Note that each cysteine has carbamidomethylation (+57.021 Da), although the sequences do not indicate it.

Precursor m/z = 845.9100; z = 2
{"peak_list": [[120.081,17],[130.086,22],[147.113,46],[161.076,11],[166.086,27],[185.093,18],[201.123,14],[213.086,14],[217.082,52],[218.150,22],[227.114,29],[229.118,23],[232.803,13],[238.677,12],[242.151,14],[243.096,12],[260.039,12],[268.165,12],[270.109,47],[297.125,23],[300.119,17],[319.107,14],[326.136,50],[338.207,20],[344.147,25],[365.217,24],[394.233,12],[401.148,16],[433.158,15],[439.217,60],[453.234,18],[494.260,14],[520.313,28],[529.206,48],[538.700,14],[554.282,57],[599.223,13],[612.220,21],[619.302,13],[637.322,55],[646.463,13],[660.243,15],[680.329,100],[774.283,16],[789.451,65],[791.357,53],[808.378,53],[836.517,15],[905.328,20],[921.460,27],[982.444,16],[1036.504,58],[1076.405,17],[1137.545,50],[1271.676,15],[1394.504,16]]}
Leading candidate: [-17.0265]-QLLDTTDIQGEEFAK (confident, 99%)
Modifications: cyclisation to pyroglutamate on the N-terminus
Calculated monoisotopic mass: 1689.8097 Da
Error: -2.5 ppm
Intensity explained: 49%
Bond coverage: 11 of 14
Source protein: Receptor-interacting serine/threonine-protein kinase 2 (RIPK2, O43353)
Neutral mass: 1689.805 Da
Residues whose order the peaks leave open: Q1-L3, G10-E11
Matched peaks: 680.329 -> y6, 1036.504 -> y9, 554.282 -> b5, 637.322 -> b6-18, 808.378 -> y7, 791.357 -> y7-17, 217.082 -> DT internal, 1137.545 -> y10, 147.113 -> y1, 921.460 -> y8, 365.217 -> y3, 229.118 -> LD internal, 130.086 -> y1-17, 218.150 -> y2, 338.207 -> b3, 453.234 -> b4, 120.081 -> Imm-F, 433.158 -> DTTD internal, 242.151 -> IQ internal, 494.260 -> y4, 201.123 -> y2-17

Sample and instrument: Species: Homo sapiens. Conditions of this sample: material: erythroid cells differentiated from umbilical cord blood; fraction: SCX fraction 2; method: label-free, Q Exactive. Cleavage enzyme: trypsin. Fragmentation mode: HCD.